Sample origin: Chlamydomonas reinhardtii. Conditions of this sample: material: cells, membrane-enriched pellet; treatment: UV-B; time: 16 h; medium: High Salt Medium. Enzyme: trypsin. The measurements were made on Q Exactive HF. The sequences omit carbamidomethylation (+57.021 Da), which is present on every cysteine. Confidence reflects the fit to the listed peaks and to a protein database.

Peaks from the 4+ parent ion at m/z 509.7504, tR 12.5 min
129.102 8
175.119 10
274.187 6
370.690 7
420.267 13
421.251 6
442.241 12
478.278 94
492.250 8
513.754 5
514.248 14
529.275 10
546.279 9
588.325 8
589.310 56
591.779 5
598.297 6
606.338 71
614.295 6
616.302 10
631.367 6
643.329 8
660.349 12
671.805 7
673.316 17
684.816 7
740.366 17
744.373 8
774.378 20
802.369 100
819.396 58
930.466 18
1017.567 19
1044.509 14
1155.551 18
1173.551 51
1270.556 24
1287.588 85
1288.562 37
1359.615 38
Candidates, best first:
1) LRGDSSGEKNEDAAQGFVR	high
Molecular formula: C83H134N28O32; Precursor mass error: +0.3 ppm; Intensity explained: 69%; Protein: SPX domain-containing protein (CHLRE_09g402775v5, A0A2K3DF66); Location: 184-202; Organism: Chlamydomonas reinhardtii; Precursor neutral mass: 2034.972 Da
Fragment annotation:
175.119  y1
274.187  y2
421.251  y3
442.241  b4
478.278  y4
513.754  b10-H2O 2+
514.248  b10-NH3 2+
529.275  b5
589.310  y5-NH3
598.297  b6-H2O
606.338  y5
616.302  b6
660.349  y6-NH3
671.805  b13-NH3 2+
774.378  a8
802.369  b8
930.466  b9
1044.509  b10
1155.551  b11-H2O
1173.551  b11
1270.556  b12-H2O
1288.562  b12
1359.615  b13